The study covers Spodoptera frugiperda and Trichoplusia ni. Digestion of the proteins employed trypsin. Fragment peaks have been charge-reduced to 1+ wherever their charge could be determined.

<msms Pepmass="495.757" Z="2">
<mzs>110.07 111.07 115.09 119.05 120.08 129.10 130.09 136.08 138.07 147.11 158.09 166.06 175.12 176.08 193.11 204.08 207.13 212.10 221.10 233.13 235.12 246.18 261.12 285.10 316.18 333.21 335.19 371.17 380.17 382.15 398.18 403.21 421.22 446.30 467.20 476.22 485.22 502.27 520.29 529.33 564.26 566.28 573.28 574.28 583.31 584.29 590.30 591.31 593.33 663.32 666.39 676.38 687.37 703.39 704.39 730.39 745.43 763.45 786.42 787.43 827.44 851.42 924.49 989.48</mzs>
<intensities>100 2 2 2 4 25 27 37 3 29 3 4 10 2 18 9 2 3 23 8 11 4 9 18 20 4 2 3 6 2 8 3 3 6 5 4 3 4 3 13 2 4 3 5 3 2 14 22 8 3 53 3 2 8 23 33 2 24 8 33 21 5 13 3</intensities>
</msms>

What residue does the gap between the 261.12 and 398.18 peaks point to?
Gap: 137.06 | Match: histidine (H) | Residue mass: 137.06

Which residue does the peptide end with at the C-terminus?
K (lysine).

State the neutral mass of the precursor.
989.499 Da, where the mass equals 2 times (m/z − 1.00728).

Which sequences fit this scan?
YPHM[Oxidation]LSVK
Chance of being right: 0.99
Competing matches: none in contention

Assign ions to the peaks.
y1: 147.11
y2: 246.18
y3: 333.21
y4: 446.30
y5: 593.33
y6: 730.39
y7: 827.44
b2: 261.12
b3: 398.18
y1-H2O: 129.10
y1-NH3: 130.09
y5-CH4SO: 529.33
y6-CH4SO: 666.39
y7-CH4SO: 763.45
b3-H2O: 380.17
a2: 233.13
int. PH-CO: 207.13
int. PH: 235.12
int. HM[Oxidation]: 285.10
int. PHM[Oxidation]: 382.15
int. HM[Oxidation]LS: 485.22
imm H: 110.07
imm Y: 136.08

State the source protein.
U6 snRNA-associated Sm-like protein LSm2 (LOC118280304, A0A2H1WFD9, Spodoptera frugiperda), residues 51 to 58 (other genes whose proteins hold it: 1).

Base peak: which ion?
Ion: imm H. m/z: 110.07. Corresponds to the immonium ion of histidine.